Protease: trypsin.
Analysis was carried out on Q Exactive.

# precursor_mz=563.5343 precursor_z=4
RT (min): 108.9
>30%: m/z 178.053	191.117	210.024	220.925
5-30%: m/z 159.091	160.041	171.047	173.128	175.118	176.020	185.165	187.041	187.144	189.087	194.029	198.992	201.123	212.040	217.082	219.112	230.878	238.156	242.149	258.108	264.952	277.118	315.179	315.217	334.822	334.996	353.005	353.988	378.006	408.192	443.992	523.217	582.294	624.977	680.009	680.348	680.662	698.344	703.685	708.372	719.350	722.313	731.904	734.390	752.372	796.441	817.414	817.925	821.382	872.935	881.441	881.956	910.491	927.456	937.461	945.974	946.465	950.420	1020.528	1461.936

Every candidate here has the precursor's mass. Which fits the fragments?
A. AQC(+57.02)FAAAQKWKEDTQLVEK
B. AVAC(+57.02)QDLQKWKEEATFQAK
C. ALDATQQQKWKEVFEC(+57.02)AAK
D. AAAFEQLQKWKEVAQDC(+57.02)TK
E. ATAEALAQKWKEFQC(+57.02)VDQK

Chosen: D (AAAFEQLQKWKEVAQDC(+57.02)TK). Number of matched b and y ions: 0 for A, 1 for B, 0 for C, 10 for D and 0 for E.

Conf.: confident
Peak annotations: y6 at 722.313; y8 at 950.420; y15^2+ at 945.974; y17^3+ at 703.685; y16^3+ isotope at 680.348; y16^3+ at 680.009; y15-NH3^2+ at 937.461; y12-NH3^2+ at 752.372; y14-NH3^2+ at 872.935; y13^2+ at 817.414; y7 at 821.382; y3 at 408.192; imm W at 159.091; y14^2+ at 881.441; y4 at 523.217